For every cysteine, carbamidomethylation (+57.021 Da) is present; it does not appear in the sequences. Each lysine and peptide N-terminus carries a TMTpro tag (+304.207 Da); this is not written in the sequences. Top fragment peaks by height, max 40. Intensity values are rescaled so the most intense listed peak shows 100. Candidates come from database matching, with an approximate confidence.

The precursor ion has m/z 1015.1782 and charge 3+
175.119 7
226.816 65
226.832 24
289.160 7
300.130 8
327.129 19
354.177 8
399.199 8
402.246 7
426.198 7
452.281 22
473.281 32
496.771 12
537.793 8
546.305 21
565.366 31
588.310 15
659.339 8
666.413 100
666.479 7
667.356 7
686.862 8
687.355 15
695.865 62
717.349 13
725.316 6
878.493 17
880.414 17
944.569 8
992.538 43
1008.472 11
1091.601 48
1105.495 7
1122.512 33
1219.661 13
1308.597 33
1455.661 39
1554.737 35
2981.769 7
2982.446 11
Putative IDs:
#1 FITPDNVQNGVVFWNQYEDALNR (0.99)
Modifications: only the fixed ones
Theoretical neutral mass: 3042.5160 Da
Precursor error: -1.1 ppm
Matched intensity: 67%
Bonds covered: 19 of 22
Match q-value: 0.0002
Measured neutral mass: 3042.513 Da
Ions assigned: y1+ = 175.119, y2+ = 289.160, y3+ = 402.246, y4+ = 473.281, y5+ = 588.310, y6+ = 717.349, y7+ = 880.414, y8+ = 1008.472, y9+ = 1122.512, y10+ = 1308.597, y11+ = 1455.661, y12+ = 1554.737, b1+ = 452.281, b2+ = 565.366, b3+ = 666.413, b5+ = 878.493, b6+ = 992.538, b7+ = 1091.601, b8+ = 1219.661, y9-NH3+ = 1105.495, int(QNG) = 300.130, int(PDN) = 327.129, int(VQNG) = 399.199, int(PDNV) = 426.198

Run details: Proteins were subjected to digestion with trypsin. Data acquired on Orbitrap Fusion Lumos.